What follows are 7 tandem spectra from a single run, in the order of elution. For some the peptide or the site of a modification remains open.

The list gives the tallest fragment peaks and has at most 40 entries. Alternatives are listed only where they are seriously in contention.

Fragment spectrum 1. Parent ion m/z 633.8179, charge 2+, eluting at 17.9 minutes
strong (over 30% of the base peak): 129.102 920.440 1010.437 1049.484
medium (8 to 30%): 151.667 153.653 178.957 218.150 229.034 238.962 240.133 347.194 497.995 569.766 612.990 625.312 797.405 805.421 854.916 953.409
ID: KKGYNVN(deam)DEKA (medium); alternatively KKGYN(deam)VNDEKA (very low)
Too few site-determining ions to place the modification firmly.
What each peak is, taking the likeliest candidate: 218.15 (y2 +KA), 347.19 (y3 +E), 953.41 (y8), 1010.44 (y9 +G), 569.77 (y10++ +K), 805.42 (b7), 920.44 (b8 +D), 1049.48 (b9 +E), 625.31 (precursor-NH3++)

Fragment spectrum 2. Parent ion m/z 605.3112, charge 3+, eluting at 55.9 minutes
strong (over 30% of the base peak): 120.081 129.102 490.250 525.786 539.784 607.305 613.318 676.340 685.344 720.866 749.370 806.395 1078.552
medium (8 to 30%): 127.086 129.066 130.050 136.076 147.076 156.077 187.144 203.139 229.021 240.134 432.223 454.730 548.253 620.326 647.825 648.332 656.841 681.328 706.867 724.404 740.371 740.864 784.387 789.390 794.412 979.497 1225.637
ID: KEQASHLGGAVFSGAGNIA (high)
What each peak is: 203.14 (y2 +IA), 681.33 (b6), 794.41 (b7 +L), 454.73 (b9++ +GG), 979.50 (b10 +A), 490.25 (b10++), 1078.55 (b11 +V), 539.78 (b11++), 1225.64 (b12 +F), 613.32 (b12++), 685.34 (b14++ +SG), 720.87 (b15++ +A), 749.37 (b16++ +G), 806.40 (b17++ +N), 240.13 (b2-H2O), 647.83 (b13-H2O++), 676.34 (b14-H2O++), 740.37 (b16-H2O++), 740.86 (b16-NH3++), 129.07 (internal GA), 120.08 (F immonium), 648.33 (b13-H2O++ iso1)

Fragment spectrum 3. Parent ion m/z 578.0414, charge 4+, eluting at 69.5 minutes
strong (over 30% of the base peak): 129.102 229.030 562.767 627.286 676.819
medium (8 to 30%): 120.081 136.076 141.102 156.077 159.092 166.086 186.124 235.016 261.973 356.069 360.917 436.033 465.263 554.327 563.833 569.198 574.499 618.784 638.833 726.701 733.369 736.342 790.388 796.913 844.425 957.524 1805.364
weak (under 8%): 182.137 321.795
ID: GKVKEGMNIVEAMERFGSRNG (medium)
What each peak is: 562.77 (y10++), 627.29 (y11++ +E), 676.82 (y12++ +V), 733.37 (y13++ +I), 790.39 (y14++ +N), 186.12 (b2 +GK), 844.43 (b8), 957.52 (b9 +I), 618.78 (y11-NH3++), 120.08 (F immonium)

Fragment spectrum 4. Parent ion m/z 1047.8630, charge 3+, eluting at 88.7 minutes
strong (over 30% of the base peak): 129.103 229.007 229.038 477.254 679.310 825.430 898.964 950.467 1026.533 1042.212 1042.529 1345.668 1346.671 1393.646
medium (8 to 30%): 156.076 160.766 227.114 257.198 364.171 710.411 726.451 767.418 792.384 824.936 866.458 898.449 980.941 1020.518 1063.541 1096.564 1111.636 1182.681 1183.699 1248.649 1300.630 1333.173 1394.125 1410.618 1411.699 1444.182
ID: KKVADALTNAVAHVDDM(ox)PNALSALSDLHAH picked at isotope +1 (low); alternatively KKVADALTNAVAHVDDM(ox)PN(deam)ALSALSDLHAH (very low)
Deamidation and a 13C precursor both add about 1 Da.
What each peak is, taking the likeliest candidate: 156.08 (y1 +H), 227.11 (y2 +A), 364.17 (y3 +H), 477.25 (y4 +L), 679.31 (y6 +SD), 792.38 (y7 +L), 950.47 (y9 +SA), 1063.54 (y10 +L), 1248.65 (y12 +NA), 1345.67 (y13 +P), 257.20 (b2 +KK), 129.10 (b2++), 726.45 (b7), 1111.64 (b11), 1182.68 (b12 +A), 767.42 (b15++ +HVD), 824.94 (b16++ +D), 898.45 (b17++ +M(ox)), 1346.67 (y13 iso1)

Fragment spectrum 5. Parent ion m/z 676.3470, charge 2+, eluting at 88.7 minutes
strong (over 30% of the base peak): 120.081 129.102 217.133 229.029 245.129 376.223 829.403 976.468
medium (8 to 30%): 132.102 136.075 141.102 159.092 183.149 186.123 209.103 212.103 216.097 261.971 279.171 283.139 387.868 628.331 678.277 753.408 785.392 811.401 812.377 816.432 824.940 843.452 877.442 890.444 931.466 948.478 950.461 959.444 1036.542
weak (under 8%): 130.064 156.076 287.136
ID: KIAE(cam)ESNFPFI (very low); alternatively KIAEE(cam)SNFPFI (very low); alternatively (cam)-KIAEESNFPFI (very low); alternatively K(cam)IAEESNFPFI (very low)
Too few site-determining ions to place the modification firmly.
What each peak is, taking the likeliest candidate: 132.10 (y1 +I), 279.17 (y2 +F), 376.22 (y3 +P), 628.33 (b5), 829.40 (b7 +SN), 976.47 (b8 +F), 811.40 (b7-H2O), 812.38 (b7-NH3), 959.44 (b8-NH3), 948.48 (a8), 217.13 (internal FP-CO), 245.13 (internal FP), 120.08 (F immonium)

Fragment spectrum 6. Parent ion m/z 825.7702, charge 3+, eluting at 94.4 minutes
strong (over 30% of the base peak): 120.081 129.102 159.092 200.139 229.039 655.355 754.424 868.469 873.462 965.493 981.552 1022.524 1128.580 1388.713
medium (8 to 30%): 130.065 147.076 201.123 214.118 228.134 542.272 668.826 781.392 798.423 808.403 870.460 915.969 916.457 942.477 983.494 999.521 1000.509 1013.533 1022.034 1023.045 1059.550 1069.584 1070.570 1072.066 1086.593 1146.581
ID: KINTESSLWSLEPGKC(cam)VLVNLS picked at isotope +1 (fairly high)
What each peak is: 1086.59 (y10), 873.46 (b8), 1059.55 (b9 +W), 1146.58 (b10 +S), 1388.71 (b12 +LE), 915.97 (b16++), 965.49 (b17++ +V), 1022.03 (b18++ +L), 1128.58 (b20++ +VN), 201.12 (y2-H2O), 1069.58 (y10-NH3), 1000.51 (y18-H2O++), 1013.53 (b18-NH3++), 542.27 (internal PGKC(cam)V), 159.09 (W immonium)

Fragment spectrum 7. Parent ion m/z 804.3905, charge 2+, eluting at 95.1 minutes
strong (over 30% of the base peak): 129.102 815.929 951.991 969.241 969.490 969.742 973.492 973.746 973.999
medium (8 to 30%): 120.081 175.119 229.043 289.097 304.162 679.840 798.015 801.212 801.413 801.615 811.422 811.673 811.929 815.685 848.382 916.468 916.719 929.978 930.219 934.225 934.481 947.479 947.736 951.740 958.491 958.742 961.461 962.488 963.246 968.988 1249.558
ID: KE(cam)EAFDAIC(cam)QLVAG (very low); alternatively KEE(cam)AFDAIC(cam)QLVAG (very low); alternatively KEEAFD(cam)AIC(cam)QLVAG (very low)
Too few site-determining ions to place the modification firmly.
What each peak is, taking the likeliest candidate: 848.38 (b7), 961.46 (b8 +I), 1249.56 (b10 +C(cam)Q), 120.08 (F immonium)

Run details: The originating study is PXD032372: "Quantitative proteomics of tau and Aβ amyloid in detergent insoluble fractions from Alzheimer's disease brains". The sample comes from Homo sapiens. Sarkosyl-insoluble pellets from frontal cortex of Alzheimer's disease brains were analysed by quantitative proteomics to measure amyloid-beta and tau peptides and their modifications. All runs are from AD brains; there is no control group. Recorded for this sample: material: frontal cortex; clinical group: Alzheimer's disease. Peptides were produced with Lys-N as the protease. Measured on Orbitrap Eclipse (HCD).